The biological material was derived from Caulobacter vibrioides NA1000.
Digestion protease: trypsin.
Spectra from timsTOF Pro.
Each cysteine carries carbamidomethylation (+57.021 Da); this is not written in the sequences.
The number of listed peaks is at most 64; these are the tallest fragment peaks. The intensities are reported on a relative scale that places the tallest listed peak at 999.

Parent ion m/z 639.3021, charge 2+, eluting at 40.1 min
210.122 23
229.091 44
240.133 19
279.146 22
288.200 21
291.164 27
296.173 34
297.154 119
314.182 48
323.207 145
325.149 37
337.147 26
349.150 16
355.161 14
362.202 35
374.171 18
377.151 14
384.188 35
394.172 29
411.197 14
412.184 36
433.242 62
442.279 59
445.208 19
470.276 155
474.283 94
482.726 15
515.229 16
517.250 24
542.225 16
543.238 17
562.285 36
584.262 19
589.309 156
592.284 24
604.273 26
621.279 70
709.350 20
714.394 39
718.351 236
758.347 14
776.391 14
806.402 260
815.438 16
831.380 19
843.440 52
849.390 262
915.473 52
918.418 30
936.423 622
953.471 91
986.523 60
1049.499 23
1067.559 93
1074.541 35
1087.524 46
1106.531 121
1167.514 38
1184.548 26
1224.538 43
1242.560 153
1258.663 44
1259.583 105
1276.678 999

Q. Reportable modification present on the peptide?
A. The answer is no.

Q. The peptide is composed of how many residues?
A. 11 residues long.

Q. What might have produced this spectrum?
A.
- GNGLSMEDWLR (0.99)

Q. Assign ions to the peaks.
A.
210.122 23 n/a
229.091 44 b3
240.133 19 n/a
279.146 22 n/a
288.200 21 y2
291.164 27 n/a
296.173 34 n/a
297.154 119 n/a
314.182 48 n/a
323.207 145 n/a
325.149 37 b4-NH3
337.147 26 n/a
349.150 16 n/a
355.161 14 n/a
362.202 35 n/a
374.171 18 n/a
377.151 14 n/a
384.188 35 n/a
394.172 29 n/a
411.197 14 b5-H2O
412.184 36 b5-NH3
433.242 62 n/a
442.279 59 n/a
445.208 19 n/a
470.276 155 n/a
474.283 94 y3
482.726 15 n/a
515.229 16 n/a
517.250 24 n/a
542.225 16 n/a
543.238 17 n/a
562.285 36 n/a
584.262 19 n/a
589.309 156 y4
592.284 24 n/a
604.273 26 n/a
621.279 70 n/a
709.350 20 n/a
714.394 39 n/a
718.351 236 y5
758.347 14 n/a
776.391 14 n/a
806.402 260 n/a
815.438 16 n/a
831.380 19 y6-H2O
843.440 52 n/a
849.390 262 y6
915.473 52 n/a
918.418 30 y7-H2O
936.423 622 y7
953.471 91 n/a
986.523 60 n/a
1049.499 23 y8
1067.559 93 n/a
1074.541 35 n/a
1087.524 46 n/a
1106.531 121 y9
1167.514 38 n/a
1184.548 26 n/a
1224.538 43 n/a
1242.560 153 n/a
1258.663 44 n/a
1259.583 105 n/a
1276.678 999 n/a

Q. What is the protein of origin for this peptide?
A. Lysine--tRNA ligase (lysS, B8GXH3), residues 326 to 336.